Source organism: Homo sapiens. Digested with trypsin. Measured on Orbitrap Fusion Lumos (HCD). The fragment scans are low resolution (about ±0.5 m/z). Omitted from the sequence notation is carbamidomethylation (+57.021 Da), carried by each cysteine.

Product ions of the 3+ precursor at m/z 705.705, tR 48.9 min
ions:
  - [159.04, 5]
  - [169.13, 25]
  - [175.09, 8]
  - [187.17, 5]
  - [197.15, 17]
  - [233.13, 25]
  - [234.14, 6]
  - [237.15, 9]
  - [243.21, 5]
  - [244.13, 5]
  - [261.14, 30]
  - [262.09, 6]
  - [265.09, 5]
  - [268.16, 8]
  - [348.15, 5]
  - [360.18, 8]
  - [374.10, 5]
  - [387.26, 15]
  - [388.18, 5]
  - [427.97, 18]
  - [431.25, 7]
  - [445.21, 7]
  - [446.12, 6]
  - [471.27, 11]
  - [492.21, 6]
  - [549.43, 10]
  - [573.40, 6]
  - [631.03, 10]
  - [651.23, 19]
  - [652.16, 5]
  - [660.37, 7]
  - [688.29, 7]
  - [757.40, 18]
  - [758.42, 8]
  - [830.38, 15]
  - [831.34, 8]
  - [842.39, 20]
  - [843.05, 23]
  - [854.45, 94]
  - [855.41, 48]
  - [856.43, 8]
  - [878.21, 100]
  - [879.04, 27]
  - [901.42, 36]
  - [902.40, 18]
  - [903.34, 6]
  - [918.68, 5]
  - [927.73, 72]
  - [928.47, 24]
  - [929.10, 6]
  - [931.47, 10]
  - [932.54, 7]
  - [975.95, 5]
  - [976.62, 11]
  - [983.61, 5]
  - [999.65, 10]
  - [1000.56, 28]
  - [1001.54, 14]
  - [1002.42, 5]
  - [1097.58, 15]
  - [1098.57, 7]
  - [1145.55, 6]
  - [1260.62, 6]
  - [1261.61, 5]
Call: YPVAGYRPLQDPPSADLVR as its M+1 isotope
P(correct): 90%
Modified residues: none
Elemental formula: C96H148N26O28
Explained intensity: 57%
Cleavages seen: 11 of 18
Species: Homo sapiens
Measured neutral mass: 2114.093 Da (M+1 peak)
Interpreted peaks: y1 at 175.09; a2 at 233.13; b2 at 261.14; b3 at 360.18; y3 at 387.26; y3 isotope at 388.18; y8^2 at 427.97; b4 at 431.25; y10^2 at 549.43; b11^2 at 631.03; b6 or y18^3 at 651.23; y6 at 660.37; y7 at 757.40; y7 isotope at 758.42; y15^2 at 842.39; y8 at 854.45; y8 isotope at 855.41; y16^2 at 878.21; y17^2 at 927.73; y18^2 at 975.95; y10 at 1097.58; y10 isotope at 1098.57; b10 at 1145.55; b11 at 1260.62; b11 isotope at 1261.61